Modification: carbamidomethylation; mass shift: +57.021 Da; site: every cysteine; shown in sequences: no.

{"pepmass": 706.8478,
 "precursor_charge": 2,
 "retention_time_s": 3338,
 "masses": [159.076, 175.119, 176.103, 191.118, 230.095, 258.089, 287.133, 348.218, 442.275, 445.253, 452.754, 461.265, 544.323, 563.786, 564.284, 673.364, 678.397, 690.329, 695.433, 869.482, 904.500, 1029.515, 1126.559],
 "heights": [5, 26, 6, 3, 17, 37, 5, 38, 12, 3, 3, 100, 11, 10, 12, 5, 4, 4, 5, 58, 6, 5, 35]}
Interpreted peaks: [(175.119, "y1 +R"), (445.253, "y4 +AAQ"), (544.323, "y5 +V"), (673.364, "y6 +E"), (869.482, "y8 +PV"), (1029.515, "y9 +C"), (1126.559, "y10 +P"), (563.786, "y10^2"), (159.076, "b2 +TG"), (287.133, "b3 +Q"), (230.095, "internal-PC-CO"), (258.089, "internal-PC"), (564.284, "y10^2 isotope")]
Hits:
1) TGQPCPVEVAAQR: very high, 99%
Protein: Capsular polysaccharide export protein KpsC (kpsC, Q5LSL2)
Location: 624-636
Organism: Ruegeria pomeroyi
Precursor neutral mass: 1411.681 Da
Residues whose order the peaks leave open: T1-G2, P6-V7, A10-Q12

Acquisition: The study's record names Alteromonas macleodii and Ruegeria pomeroyi DSS-3. Recorded for this sample: strain: DSS-3; material: cells; medium: acetate. Digestion was done with trypsin. Spectrometer: Orbitrap Fusion.